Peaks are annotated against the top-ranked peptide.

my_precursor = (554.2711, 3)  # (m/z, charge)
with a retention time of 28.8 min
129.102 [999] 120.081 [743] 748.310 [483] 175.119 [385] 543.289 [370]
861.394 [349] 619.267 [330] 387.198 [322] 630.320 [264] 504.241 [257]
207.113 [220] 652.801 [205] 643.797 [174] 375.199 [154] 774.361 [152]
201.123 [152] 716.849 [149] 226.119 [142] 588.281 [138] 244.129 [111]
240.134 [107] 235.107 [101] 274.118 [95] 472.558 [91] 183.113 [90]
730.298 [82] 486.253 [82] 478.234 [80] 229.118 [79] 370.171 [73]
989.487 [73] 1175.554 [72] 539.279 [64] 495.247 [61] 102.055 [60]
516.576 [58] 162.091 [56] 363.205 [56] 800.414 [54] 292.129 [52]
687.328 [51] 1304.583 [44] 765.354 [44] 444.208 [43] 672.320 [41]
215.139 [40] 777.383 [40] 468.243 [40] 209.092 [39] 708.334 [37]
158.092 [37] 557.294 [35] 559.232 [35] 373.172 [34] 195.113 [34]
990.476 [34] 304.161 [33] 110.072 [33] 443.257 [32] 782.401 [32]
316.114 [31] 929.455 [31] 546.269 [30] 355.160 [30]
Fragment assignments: [(175.12, "y1 +R"), (304.16, "y2 +E"), (375.20, "y3 +A"), (504.24, "y4 +E"), (619.27, "y5 +D"), (748.31, "y6 +E"), (861.39, "y7 +L"), (989.49, "y8 +K"), (495.25, "y8^2+"), (1175.55, "y10 +GE"), (588.28, "y10^2+"), (652.80, "y11^2+ +E"), (716.85, "y12^2+ +K"), (478.23, "y12^3+"), (774.36, "y13^2+ +D"), (516.58, "y13^3+"), (229.12, "b2 +LD"), (486.25, "b4 +KE"), (672.32, "b6 +GE"), (800.41, "b7 +K"), (158.09, "y1-17"), (730.30, "y6-18"), (708.33, "y12-17^2+"), (765.35, "y13-18^2+"), (468.24, "b4-18"), (782.40, "b7-18"), (201.12, "a2"), (244.13, "DK internal"), (316.11, "EGE internal"), (355.16, "DKE-18 internal"), (373.17, "DKE internal"), (444.21, "KEGE internal"), (102.06, "immonium E")]
Matches:
1) LDKEGEKLEDEAER (confidence 99%)
Mods: none; Formula: C68H113N19O29; Monoisotopic mass: 1659.7952 Da; Precursor error: -2.2 ppm; Explained intensity: 47%; Cleavages seen: 12 of 13; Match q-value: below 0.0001; Protein match: IP09724p (Dmel\CG15877, Q9W019)

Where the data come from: Material from Drosophila melanogaster was analysed. Digestion of the proteins employed trypsin. MS/MS on Q Exactive, fragmentation by HCD.